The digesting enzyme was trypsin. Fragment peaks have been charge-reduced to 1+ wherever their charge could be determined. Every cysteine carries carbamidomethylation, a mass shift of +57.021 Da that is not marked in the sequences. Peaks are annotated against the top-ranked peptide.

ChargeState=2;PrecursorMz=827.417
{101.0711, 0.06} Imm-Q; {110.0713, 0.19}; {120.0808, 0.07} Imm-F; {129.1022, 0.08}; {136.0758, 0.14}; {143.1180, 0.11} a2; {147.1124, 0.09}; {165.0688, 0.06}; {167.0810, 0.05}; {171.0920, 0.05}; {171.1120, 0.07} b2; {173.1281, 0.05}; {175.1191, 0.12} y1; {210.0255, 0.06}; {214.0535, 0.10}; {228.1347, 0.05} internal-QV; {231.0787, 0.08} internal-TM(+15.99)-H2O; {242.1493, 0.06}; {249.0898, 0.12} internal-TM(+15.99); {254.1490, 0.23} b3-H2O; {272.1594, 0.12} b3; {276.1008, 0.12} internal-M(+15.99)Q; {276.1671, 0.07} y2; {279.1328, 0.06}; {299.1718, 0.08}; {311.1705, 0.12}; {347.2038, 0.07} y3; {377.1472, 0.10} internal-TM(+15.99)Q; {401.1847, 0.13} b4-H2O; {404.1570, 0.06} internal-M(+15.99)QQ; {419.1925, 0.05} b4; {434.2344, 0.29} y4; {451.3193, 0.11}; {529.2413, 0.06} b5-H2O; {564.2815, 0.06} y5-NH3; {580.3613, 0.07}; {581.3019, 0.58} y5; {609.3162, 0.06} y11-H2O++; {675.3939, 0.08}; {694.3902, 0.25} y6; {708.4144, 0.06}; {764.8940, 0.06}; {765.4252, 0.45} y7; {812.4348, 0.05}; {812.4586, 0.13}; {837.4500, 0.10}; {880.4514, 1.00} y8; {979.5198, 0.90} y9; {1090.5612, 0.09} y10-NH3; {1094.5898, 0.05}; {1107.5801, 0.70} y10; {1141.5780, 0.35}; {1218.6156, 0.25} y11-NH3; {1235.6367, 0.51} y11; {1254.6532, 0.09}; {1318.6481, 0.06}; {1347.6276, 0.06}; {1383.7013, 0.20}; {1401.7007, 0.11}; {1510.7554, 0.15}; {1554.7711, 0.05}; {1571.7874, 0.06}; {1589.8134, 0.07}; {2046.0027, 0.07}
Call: GLTM(+15.99)QQVDAIFSATR [confident, 99%]
PTMs: oxidation on M4 | Explained intensity: 68% | Cleavages seen: 13 of 14 | Neutral mass: 1652.819 Da | Order not fixed by the main ion series: G1-L2